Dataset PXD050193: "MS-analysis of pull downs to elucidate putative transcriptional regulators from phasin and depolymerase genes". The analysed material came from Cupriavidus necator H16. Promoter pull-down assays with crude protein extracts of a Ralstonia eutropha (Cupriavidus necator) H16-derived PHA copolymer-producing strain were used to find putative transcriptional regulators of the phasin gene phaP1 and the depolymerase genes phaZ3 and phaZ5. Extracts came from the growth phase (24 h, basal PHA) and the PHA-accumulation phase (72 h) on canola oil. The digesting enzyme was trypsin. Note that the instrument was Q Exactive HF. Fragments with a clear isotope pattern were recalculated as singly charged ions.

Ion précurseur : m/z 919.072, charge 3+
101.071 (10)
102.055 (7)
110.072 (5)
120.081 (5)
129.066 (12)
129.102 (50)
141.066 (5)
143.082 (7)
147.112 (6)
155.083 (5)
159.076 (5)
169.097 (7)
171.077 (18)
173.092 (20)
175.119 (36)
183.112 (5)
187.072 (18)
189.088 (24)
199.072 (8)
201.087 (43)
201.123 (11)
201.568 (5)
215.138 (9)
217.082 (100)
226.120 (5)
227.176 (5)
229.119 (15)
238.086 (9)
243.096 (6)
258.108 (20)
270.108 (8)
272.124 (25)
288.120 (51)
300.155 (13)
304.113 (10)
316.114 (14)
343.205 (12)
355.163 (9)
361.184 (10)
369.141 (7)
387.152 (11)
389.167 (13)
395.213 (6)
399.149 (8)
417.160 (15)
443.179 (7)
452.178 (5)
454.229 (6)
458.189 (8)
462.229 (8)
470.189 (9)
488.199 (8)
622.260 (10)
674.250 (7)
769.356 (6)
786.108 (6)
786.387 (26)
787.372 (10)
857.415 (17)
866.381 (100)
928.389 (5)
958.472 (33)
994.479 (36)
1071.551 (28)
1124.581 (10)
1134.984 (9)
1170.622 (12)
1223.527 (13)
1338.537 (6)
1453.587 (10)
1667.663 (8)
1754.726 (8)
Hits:
- TDAEAADLLTSDVDDNDKPFC[+57.0215]TGER, probability 99%
Backbone bonds with an ion: 16 of 24
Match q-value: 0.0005
Species: Cupriavidus necator
Order not fixed by the main ion series: T1-D2, A6-D7, D12-V13, N16-D17, P19-F20, G23-E24
Annotated peaks: 102.055 immonium E, 120.081 immonium F, 141.066 int. TG-H2O, 143.082 int. AA, 159.076 int. TG, 173.092 int. AE-CO, 175.119 y1, 187.072 int. DA, 189.088 a2, 199.072 b2-H2O, 201.087 int. AE, 201.123 int. DL-CO, 215.138 int. LT, 217.082 b2, 227.176 int. LL, 229.119 int. DL, 258.108 int. AAD, 270.108 b3-H2O, 272.124 int. AEA, 288.120 b3, 300.155 int. ADL, 304.113 int. TSD, 316.114 int. DAE, 361.184 y3, 387.152 int. DAEA, 389.167 a4, 399.149 b4-H2O, 417.160 b4, 462.229 y4, 470.189 b5-H2O, 488.199 b5, 622.260 y5, 674.250 b7, 866.381 y7, 928.389 y16++, 994.479 y8, 1223.527 y10, 1453.587 y12, 1667.663 y14, 1754.726 y15